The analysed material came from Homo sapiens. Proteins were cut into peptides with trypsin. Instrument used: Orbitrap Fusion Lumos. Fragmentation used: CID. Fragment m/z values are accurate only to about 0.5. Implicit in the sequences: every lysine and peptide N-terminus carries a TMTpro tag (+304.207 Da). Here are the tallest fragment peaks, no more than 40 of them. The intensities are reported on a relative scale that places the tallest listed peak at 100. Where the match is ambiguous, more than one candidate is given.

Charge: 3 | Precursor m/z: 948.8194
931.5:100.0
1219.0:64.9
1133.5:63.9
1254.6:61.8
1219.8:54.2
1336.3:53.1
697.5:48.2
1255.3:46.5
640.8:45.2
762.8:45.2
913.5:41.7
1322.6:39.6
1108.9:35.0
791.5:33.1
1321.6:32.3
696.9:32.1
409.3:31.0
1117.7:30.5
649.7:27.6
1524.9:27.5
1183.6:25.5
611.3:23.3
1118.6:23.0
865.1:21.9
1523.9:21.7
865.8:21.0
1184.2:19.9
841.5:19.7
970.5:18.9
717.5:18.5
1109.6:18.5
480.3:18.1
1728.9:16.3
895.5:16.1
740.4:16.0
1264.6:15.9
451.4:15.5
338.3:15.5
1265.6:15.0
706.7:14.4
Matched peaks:
y2 338.3
y3 409.3
y4 480.3
y5 611.3
y6 740.4
y7 841.5
y8 970.5
y10 1264.6
y11 1321.6
b3 717.5
b8++ 649.7
b10 1523.9
b10++ 762.8
b16++ 1117.7
b17++ 1183.6
b18++ 1219.0
b19++ 1254.6
b16-H2O++ 1108.9
y10 M+1 1265.6
Assignment: WILSFMQSLIGFFETEMAAYR
Match probability: 0.99
Elemental formula: C128[13C]7H199N27[15N]2O34S2
Theoretical neutral mass: 2843.4351 Da
Precursor mass error: +0.4 ppm
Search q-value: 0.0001
Protein match: Isoleucine--tRNA ligase, cytoplasmic (IARS1, P41252)
Residues: 695-715
Species: Homo sapiens
Measured neutral mass: 2843.436 Da